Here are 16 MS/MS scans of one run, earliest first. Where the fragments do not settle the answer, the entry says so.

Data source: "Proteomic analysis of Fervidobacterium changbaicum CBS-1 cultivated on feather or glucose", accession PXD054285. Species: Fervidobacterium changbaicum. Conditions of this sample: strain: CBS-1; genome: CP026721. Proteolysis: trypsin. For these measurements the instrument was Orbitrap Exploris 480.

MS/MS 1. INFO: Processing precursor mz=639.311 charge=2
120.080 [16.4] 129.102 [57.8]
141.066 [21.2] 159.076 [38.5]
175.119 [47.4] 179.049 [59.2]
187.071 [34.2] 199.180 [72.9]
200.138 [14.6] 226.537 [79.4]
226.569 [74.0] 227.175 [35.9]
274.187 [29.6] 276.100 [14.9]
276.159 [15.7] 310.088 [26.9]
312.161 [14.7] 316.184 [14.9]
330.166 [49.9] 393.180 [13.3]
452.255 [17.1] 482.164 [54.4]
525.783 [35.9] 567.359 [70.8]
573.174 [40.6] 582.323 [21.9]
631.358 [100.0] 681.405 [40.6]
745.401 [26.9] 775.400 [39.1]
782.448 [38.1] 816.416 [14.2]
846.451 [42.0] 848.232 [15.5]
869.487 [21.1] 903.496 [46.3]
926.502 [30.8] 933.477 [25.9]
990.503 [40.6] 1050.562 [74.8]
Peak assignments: y1 at 175.12, y2 at 274.19, y5 at 631.36, y6 at 745.40, y7 at 846.45, y8 at 933.48, y9 at 990.50, b2 at 187.07, y5-CH4SO at 567.36, y6-CH4SO at 681.41, y7-CH4SO at 782.45, y8-CH4SO at 869.49, y9-CH4SO at 926.50, a2 at 159.08
Assignment: ADTGSTNPM(+15.99)IVR - 0.99
Elemental formula: C51H88N16O20S
Protein: GLUG domain-containing protein (CBS1_07545, A0ABX5QT97)
Taxon: Fervidobacterium changbaicum
Stretches of unproven order: A1-D2, P8-I10

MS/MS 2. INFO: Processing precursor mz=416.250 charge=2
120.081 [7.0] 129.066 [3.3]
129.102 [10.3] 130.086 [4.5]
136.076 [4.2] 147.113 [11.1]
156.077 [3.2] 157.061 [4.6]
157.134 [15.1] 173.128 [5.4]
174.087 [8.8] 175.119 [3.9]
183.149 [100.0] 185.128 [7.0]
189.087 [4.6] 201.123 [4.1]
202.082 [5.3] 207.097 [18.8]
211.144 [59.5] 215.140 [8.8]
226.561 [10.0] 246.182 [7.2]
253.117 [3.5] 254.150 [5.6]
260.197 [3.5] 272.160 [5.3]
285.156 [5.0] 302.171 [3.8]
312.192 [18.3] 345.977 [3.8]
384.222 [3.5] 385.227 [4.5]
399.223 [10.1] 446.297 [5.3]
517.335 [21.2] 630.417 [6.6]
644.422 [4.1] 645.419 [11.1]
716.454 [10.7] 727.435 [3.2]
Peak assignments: y1 at 147.11, y2 at 246.18, y4 at 446.30, y5 at 517.34, y6 at 630.42, b2 at 202.08, y1-H2O at 129.10, y1-NH3 at 130.09, y4-NH3++ at 215.14, a2 at 174.09
Assignment: NSIASIVK - 0.99
Elemental formula: C36H66N10O12
Protein: Glyceraldehyde-3-phosphate dehydrogenase (gap, A0ABX5QUE6)
Taxon: Fervidobacterium changbaicum
Stretches of unproven order: N1-S2, S5-I6

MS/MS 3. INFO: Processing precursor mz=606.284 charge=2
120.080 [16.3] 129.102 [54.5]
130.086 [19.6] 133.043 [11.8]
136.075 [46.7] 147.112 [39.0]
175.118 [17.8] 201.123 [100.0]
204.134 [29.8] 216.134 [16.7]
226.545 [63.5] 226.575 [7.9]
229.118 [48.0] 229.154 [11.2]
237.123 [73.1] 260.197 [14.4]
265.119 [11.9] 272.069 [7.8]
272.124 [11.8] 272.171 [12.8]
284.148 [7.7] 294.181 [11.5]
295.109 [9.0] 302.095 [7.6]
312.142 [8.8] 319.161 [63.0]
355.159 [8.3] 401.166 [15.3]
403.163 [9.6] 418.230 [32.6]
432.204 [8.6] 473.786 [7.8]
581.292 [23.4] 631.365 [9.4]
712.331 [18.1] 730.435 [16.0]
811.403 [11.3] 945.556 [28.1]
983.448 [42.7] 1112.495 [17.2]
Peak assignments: y1 at 147.11, y2 at 204.13, y3 at 319.16, y4 at 418.23, y5 at 581.29, y6 at 712.33, y7 at 811.40, y9 at 983.45, y10 at 1112.50, b2 at 229.12, b4 at 401.17, y1-H2O at 129.10, y1-NH3 at 130.09, a2 at 201.12, GDV internal at 272.12, MY internal at 295.11, EGD internal at 302.10, GDVM internal at 403.16, imm(Y) at 136.08
Assignment: VEGDVMYVN(+0.98)GK - 0.99
Elemental formula: C52H82N12O19S
Protein: Glyceraldehyde-3-phosphate dehydrogenase (gap, A0ABX5QUE6)
Taxon: Fervidobacterium changbaicum
Stretches of unproven order: G3-D4

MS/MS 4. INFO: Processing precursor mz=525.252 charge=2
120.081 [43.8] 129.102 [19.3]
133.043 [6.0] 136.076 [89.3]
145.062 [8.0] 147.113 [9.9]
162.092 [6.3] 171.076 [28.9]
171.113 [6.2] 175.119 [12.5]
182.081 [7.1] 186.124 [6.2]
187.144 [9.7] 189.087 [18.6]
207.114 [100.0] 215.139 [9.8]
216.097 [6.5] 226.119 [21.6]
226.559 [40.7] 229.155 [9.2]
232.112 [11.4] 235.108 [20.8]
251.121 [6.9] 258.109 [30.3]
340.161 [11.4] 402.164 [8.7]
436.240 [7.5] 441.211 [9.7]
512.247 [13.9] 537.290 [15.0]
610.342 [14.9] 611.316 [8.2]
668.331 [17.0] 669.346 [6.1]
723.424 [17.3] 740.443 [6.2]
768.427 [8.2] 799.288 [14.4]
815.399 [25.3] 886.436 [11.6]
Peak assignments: y1 at 147.11, y4 at 436.24, y5 at 537.29, y6 at 668.33, y7 at 815.40, y8 at 886.44, b2 at 235.11, y1-H2O at 129.10, a2 at 207.11, TS-H2O internal at 171.08, TS internal at 189.09, imm(F) at 120.08, imm(Y) at 136.08
Assignment: YAFMTSTTK - 0.99
Elemental formula: C47H72N10O15S
Protein: ABC transporter substrate-binding protein (CBS1_00510, A0ABX5QPI8)
Taxon: Fervidobacterium changbaicum
Stretches of unproven order: S6-T8

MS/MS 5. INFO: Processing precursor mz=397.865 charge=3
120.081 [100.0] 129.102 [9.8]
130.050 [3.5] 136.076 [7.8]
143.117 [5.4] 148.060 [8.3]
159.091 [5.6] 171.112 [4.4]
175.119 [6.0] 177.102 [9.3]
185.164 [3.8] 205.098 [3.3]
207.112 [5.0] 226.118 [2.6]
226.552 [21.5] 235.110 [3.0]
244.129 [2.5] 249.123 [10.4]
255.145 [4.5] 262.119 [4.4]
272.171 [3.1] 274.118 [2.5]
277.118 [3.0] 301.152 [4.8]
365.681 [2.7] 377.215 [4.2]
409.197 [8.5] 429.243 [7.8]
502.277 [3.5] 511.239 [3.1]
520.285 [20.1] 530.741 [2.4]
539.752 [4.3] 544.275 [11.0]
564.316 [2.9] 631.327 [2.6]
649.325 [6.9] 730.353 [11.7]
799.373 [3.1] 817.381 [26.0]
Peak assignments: y3 at 301.15, y4 at 429.24, y5 at 544.28, y6 at 730.35, y6++ at 365.68, y7 at 817.38, y7++ at 409.20, y9++ at 511.24, y10++ at 539.75, b2 at 171.11, y1-H2O at 129.10, y7-H2O at 799.37, y10-H2O++ at 530.74, a2 at 143.12, GF-CO internal at 177.10, GF internal at 205.10, FS-CO internal at 207.11, KN(-17.03) internal at 226.12, FS internal at 235.11, DK internal at 244.13, GGF internal at 262.12, SW internal at 274.12, imm(F) at 120.08, imm(W) at 159.09
Assignment: LGGFSWDKN(-17.03)GK - 0.75 or none of these - 0.25

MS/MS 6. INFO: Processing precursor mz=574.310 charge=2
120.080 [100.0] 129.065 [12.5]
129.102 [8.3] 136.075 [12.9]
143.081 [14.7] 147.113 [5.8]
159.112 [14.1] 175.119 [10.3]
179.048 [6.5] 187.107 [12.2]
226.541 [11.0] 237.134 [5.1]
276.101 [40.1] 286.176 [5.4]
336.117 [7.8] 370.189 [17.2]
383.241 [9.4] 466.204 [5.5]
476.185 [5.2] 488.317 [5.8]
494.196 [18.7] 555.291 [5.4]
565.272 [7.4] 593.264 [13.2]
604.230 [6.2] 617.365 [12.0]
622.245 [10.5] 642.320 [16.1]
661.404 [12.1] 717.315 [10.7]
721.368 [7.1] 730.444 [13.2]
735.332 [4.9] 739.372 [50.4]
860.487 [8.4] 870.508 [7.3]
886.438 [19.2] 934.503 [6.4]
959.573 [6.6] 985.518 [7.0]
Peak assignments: y1 at 175.12, y4 at 488.32, y5 at 617.37, y6 at 730.44, y8 at 934.50, b2 at 143.08, y8-CH4SO at 870.51
Assignment: AAAGM(+15.99)LELLSR - 0.45 or AAAGM(+15.99)LEILSR - 0.45
Leucine and isoleucine cannot be told apart here.

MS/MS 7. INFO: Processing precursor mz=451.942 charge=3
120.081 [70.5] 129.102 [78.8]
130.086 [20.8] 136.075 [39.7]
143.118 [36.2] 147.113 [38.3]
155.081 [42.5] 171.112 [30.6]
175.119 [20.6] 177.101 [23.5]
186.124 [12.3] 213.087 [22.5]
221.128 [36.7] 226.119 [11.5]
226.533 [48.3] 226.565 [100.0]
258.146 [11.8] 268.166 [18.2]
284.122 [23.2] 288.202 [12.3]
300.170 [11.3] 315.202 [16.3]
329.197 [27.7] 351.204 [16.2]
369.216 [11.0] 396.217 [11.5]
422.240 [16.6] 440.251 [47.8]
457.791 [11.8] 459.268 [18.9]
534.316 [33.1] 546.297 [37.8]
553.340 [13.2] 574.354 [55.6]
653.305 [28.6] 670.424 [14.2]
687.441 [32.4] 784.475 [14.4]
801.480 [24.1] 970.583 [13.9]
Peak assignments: y1 at 147.11, y5 at 574.35, y6 at 687.44, y7 at 801.48, y8++ at 457.79, b2 at 155.08, b3 at 268.17, b4 at 369.22, b5 at 440.25, b6 at 553.34, y1-H2O at 129.10, y1-NH3 at 130.09, y2-H2O at 258.15, y6-NH3 at 670.42, b4-H2O at 351.20, b5-H2O at 422.24
Assignment: PGITALNLGKIEK - 0.99
Elemental formula: C61H108N16O18
Protein: ABC transporter substrate-binding protein (CBS1_04840, A0ABX5QRL8)
Taxon: Fervidobacterium changbaicum
Stretches of unproven order: P1-G2, G9-E12

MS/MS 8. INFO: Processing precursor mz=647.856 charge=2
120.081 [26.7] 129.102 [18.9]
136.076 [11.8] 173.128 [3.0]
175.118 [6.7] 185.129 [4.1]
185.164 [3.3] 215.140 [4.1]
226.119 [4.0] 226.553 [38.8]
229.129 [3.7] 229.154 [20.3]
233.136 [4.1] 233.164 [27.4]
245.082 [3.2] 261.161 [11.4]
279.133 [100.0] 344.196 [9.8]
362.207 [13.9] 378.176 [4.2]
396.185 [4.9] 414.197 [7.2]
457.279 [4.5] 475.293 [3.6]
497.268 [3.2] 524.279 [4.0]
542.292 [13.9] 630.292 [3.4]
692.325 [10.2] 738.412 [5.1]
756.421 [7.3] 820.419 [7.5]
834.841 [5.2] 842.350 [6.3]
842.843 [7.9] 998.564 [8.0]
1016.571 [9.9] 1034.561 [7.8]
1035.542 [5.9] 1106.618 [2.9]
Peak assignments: y2 at 279.13, y7 at 692.33, y8 at 820.42, y10 at 1034.56, b2 at 261.16, b3 at 362.21, b4 at 475.29, b10 at 1016.57, b3-H2O at 344.20, b4-H2O at 457.28, b10-H2O at 998.56, a2 at 233.16, TL internal at 215.14, PGA internal at 226.12, PGAST internal at 414.20, imm(F) at 120.08, imm(Y) at 136.08
Assignment: LFTLKPGASTPY - 0.80 or none of these - 0.20

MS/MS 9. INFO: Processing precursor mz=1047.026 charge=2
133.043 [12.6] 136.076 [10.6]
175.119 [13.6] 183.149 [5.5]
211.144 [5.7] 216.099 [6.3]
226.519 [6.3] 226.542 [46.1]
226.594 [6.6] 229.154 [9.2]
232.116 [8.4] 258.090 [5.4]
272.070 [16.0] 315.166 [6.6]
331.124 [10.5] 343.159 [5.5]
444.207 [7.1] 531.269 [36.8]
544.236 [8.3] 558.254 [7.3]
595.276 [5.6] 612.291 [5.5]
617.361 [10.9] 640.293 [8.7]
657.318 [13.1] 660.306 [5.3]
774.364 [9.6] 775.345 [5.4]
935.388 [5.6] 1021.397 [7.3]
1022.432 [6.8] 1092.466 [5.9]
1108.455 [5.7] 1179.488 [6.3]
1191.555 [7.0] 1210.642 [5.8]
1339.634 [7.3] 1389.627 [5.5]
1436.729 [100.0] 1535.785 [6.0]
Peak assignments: y6 at 617.36, y11 at 1210.64, y13 at 1436.73, y14 at 1535.79, b3 at 343.16, b4 at 444.21, b5 at 558.25, b6 at 657.32, y2-NH3 at 229.15, b6-NH3 at 640.29, a3 at 315.17, TN internal at 216.10, NDT internal at 331.12, imm(Y) at 136.08
Assignment: LNDTNVPESYETLGSQVVK - 0.90
Elemental formula: C90H145N23O34
Protein: ABC transporter permease (CBS1_04830, A0ABX5QRX3)
Taxon: Fervidobacterium changbaicum
Stretches of unproven order: L1-D3, P7-E8, S9-L13, G14-K19

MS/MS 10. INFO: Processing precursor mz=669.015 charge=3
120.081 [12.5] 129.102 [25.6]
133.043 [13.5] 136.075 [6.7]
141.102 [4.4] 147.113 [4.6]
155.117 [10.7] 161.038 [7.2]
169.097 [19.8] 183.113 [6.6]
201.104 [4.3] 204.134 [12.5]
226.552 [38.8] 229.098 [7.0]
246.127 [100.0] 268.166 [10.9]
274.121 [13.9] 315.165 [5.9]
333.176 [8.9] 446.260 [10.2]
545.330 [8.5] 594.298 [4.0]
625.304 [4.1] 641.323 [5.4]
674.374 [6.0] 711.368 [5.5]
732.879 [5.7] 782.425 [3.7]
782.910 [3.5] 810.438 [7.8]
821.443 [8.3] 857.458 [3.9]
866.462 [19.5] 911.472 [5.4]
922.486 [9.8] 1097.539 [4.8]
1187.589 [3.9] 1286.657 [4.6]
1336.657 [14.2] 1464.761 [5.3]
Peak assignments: y1 at 147.11, y2 at 204.13, y3 at 333.18, y4 at 446.26, y5 at 545.33, y6 at 674.37, y7 at 821.44, y8 at 922.49, y12 at 1336.66, y13 at 1464.76, y13++ at 732.88, y14++ at 782.43, y16++ at 866.46, b2 at 274.12, y1-H2O at 129.10, y3-H2O at 315.17, y16-H2O++ at 857.46, a1 at 133.04, a2 at 246.13, PA-CO internal at 141.10, PA internal at 169.10, PAV internal at 268.17, imm(F) at 120.08
Assignment: C(+57.02)LPAVKGEEVTFEVIEGK - 0.99
Elemental formula: C89H145N21O29S
Protein: Ornithine carbamoyltransferase (argF, A0ABX5QQI8)
Taxon: Fervidobacterium changbaicum
Stretches of unproven order: C1-L2, P3-A4, G7-V10

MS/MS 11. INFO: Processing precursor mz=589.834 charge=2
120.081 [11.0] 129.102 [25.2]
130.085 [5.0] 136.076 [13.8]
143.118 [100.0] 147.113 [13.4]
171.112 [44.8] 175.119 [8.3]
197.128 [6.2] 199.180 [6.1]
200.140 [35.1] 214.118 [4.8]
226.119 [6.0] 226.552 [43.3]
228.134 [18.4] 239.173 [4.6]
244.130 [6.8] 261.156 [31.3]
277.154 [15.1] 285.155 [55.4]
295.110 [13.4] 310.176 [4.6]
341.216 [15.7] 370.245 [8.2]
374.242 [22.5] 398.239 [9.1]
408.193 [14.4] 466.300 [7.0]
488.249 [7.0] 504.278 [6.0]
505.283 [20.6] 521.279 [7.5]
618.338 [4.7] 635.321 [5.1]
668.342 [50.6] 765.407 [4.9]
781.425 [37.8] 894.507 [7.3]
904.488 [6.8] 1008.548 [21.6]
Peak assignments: y1 at 147.11, y2 at 261.16, y3 at 374.24, y4 at 505.28, y5 at 668.34, y6 at 781.43, y7 at 894.51, y8 at 1008.55, b2 at 171.11, b3 at 285.16, b4 at 398.24, y1-H2O at 129.10, y1-NH3 at 130.09, y2-NH3 at 244.13, y4-NH3 at 488.25, a2 at 143.12, a4 at 370.25, NL-CO internal at 200.14, VN internal at 214.12, NL internal at 228.13, IY internal at 277.15, YM internal at 295.11, NLI internal at 341.22, IYM internal at 408.19, NLIY internal at 504.28, LIYM internal at 521.28, imm(Y) at 136.08
Assignment: AVNLIYMLNK - 0.99
Elemental formula: C54H91N13O14S
Protein: Alanine--glyoxylate aminotransferase family protein (CBS1_01050, A0ABX5QQ07)
Taxon: Fervidobacterium changbaicum
Stretches of unproven order: A1-V2

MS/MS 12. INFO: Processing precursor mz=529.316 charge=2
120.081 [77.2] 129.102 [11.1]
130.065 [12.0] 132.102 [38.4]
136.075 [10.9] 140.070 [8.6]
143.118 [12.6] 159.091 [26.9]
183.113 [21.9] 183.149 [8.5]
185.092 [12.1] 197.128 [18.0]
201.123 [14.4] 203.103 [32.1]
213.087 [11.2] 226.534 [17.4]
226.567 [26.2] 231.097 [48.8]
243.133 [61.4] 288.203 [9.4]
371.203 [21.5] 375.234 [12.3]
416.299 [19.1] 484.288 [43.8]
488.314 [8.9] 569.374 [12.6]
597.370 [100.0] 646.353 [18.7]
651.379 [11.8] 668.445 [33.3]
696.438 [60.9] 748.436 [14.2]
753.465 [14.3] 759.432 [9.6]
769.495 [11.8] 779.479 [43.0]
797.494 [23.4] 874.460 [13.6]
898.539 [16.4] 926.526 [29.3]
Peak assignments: y1 at 132.10, b3 at 371.20, b4 at 484.29, b5 at 597.37, b6 at 696.44, b8 at 926.53, y2-H2O at 243.13, b7-H2O at 779.48, a5 at 569.37, a6 at 668.45, a8 at 898.54, VT-H2O internal at 183.11, VT internal at 201.12, TE-CO internal at 203.10, TE-H2O internal at 213.09, TE internal at 231.10
Assignment: RVDLIVTEL - 0.99
Elemental formula: C47H84N12O15
Protein: CoA transferase subunit B (CBS1_00050, A0AAE5XDL9)
Taxon: Fervidobacterium changbaicum
Stretches of unproven order: R1-D3, T7-E8

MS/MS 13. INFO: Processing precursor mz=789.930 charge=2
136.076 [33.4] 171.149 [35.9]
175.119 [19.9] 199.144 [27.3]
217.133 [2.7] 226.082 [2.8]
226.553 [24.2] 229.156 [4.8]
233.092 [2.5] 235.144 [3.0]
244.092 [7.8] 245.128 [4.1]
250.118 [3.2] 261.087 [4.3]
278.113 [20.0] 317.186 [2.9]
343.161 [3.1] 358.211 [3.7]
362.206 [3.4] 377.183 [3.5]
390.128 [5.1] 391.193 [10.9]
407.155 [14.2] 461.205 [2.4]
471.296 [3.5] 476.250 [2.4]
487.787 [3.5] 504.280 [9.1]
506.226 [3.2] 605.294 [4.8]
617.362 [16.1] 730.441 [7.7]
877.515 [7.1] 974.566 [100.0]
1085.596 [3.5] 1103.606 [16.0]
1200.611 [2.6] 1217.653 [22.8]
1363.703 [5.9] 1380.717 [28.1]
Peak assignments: y1 at 175.12, y3 at 391.19, y4 at 504.28, y5 at 617.36, y6 at 730.44, y7 at 877.52, y8 at 974.57, y8++ at 487.79, y9 at 1103.61, y10 at 1217.65, y11 at 1380.72, b2 at 199.14, b3 at 362.21, b4 at 476.25, b5 at 605.29, y9-H2O at 1085.60, a2 at 171.15, PF-CO internal at 217.13, NE-H2O internal at 226.08, NE internal at 244.09, PF internal at 245.13, YN-CO internal at 250.12, YN internal at 278.11, PFI internal at 358.21, VYN internal at 377.18, YNE internal at 407.16, PFIL internal at 471.30, VYNE internal at 506.23, imm(Y) at 136.08
Assignment: VVYNEPFILITDR - 0.99
Elemental formula: C74H115N17O21
Protein: Chaperonin GroEL (groL, A0ABX5QTC8)
Taxon: Fervidobacterium changbaicum
Stretches of unproven order: T11-D12

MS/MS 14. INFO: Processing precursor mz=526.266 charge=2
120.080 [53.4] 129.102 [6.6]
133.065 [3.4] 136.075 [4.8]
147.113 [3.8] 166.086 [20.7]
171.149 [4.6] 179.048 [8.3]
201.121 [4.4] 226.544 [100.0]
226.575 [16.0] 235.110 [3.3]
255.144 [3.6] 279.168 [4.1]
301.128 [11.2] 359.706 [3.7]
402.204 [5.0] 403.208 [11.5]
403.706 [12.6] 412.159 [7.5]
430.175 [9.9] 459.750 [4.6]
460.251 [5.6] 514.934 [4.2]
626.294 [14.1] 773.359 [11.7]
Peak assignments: y1 at 166.09, y2 at 279.17, b2 at 301.13, b3 at 430.18, b5 at 626.29, b6 at 773.36, b3-H2O at 412.16, imm(F) at 120.08, imm(Y) at 136.08
Assignment: HYEPVFLF - 0.99
Elemental formula: C54H70N10O12
Protein: DNA replication and repair protein RecF (recF, A0ABX5QS01)
Taxon: Fervidobacterium changbaicum
Stretches of unproven order: H1-Y2, P4-V5

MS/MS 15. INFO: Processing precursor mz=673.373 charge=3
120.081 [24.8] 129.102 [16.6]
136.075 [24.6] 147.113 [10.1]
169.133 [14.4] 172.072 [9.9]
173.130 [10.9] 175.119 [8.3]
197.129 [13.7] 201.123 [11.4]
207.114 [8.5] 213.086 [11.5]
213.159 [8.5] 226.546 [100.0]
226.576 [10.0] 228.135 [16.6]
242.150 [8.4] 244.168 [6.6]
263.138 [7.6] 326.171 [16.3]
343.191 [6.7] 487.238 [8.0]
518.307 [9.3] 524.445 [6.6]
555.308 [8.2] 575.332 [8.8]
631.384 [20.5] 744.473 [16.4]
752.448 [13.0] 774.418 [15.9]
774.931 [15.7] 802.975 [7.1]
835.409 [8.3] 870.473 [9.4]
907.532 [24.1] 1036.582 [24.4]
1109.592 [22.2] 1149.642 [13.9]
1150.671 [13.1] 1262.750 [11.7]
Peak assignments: y1 at 147.11, y4 at 518.31, y5 at 631.38, y6 at 744.47, y7 at 907.53, y8 at 1036.58, y9 at 1149.64, y9++ at 575.33, y10 at 1262.75, y13++ at 752.45, y14++ at 802.98, b2 at 172.07, y1-H2O at 129.10, GAL internal at 242.15, imm(Y) at 136.08
Assignment: NGNQTGALLIEYLLSQRK - 0.99
Elemental formula: C88H148N26O28
Protein: Phospho-sugar mutase (CBS1_03985, A0ABX5QRM6)
Taxon: Fervidobacterium changbaicum
Stretches of unproven order: N1-G2, N3-Q4, G6-L8, S15-R17

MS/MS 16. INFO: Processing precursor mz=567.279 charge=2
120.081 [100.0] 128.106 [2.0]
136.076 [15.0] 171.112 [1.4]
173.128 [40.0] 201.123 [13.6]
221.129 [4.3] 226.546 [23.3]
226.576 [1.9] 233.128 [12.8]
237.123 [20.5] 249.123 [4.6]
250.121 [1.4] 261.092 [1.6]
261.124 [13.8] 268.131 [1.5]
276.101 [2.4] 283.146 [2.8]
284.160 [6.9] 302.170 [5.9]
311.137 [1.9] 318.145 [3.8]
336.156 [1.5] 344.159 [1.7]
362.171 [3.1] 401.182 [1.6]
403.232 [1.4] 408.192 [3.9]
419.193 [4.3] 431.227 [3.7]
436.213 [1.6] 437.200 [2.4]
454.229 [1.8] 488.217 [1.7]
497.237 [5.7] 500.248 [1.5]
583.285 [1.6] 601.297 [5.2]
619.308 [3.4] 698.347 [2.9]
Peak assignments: y2 at 237.12, y4 at 497.24, b2 at 201.12, b3 at 302.17, b3-H2O at 284.16, b4-H2O at 431.23, b6-H2O at 619.31, a2 at 173.13, TF-CO internal at 221.13, PY-CO internal at 233.13, TF internal at 249.12, PY internal at 261.12, YF-CO internal at 283.15, YF internal at 311.14, TFS-H2O internal at 318.15, TFS internal at 336.16, TPY-H2O internal at 344.16, TPY internal at 362.17, PYF internal at 408.19, TFST internal at 437.20, imm(F) at 120.08, imm(Y) at 136.08
Assignment: SITFSTPYFA - 0.70 or none of these - 0.30